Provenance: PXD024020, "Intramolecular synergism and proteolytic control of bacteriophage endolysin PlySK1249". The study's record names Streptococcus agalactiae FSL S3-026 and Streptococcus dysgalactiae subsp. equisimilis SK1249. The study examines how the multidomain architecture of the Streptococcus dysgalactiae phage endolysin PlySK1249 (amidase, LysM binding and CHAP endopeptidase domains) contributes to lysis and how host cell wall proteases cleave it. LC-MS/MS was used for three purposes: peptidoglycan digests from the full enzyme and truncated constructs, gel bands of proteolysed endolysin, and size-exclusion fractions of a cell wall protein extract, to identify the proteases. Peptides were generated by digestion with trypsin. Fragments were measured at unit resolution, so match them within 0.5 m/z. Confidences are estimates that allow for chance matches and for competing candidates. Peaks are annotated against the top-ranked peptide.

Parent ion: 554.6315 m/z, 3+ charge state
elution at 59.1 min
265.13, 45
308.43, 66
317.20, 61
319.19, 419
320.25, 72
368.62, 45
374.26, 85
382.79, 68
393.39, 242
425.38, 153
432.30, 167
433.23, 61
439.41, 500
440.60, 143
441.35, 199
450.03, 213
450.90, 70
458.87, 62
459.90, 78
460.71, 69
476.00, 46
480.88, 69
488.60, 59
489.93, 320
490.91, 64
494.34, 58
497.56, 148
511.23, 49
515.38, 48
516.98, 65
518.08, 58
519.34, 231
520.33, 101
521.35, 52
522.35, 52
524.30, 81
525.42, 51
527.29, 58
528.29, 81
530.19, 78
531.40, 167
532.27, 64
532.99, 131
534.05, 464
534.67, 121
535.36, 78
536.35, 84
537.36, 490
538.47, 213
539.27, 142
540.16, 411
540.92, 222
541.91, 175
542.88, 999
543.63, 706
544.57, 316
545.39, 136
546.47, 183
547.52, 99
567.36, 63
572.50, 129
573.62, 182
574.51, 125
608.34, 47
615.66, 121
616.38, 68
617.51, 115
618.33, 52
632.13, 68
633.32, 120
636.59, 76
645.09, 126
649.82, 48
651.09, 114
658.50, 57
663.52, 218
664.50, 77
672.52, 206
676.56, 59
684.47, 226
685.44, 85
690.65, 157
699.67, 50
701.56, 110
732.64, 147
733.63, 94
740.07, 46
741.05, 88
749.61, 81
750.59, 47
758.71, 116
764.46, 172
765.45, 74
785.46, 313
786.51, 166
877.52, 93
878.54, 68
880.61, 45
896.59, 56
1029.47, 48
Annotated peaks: 374.26 y3 +INK; 537.36 y4 +Y; 684.47 y5 +F; 785.46 y6 +T; 450.03 y7(2+) +L; 265.13 b2 +YT; 522.35 b4 +KE; 764.46 b6 +EI; 382.79 b6(2+); 877.52 b7 +L; 439.41 b7(2+); 489.93 b8(2+) +T; 645.09 b10(2+) +FY; 701.56 b11(2+) +I; 758.71 b12(2+) +N; 519.34 y4-H2O; 633.32 b5-H2O; 393.39 y6(2+) or b3; 538.47 y4+i; 685.44 y5+i; 765.45 b6+i; 786.51 y6+i
Interpretation: YTKEEILTFYINK
Confidence in the match: very high
Formula: C79H120N16O23; Calculated mass: 1660.8712 Da; Precursor mass error: +0.9 ppm; Intensity explained: 29%; Cleavages seen: 9 of 12; Precursor neutral mass: 1660.873 Da; Order not fixed by the main ion series: Y1-T2, K3-E4, E5-I6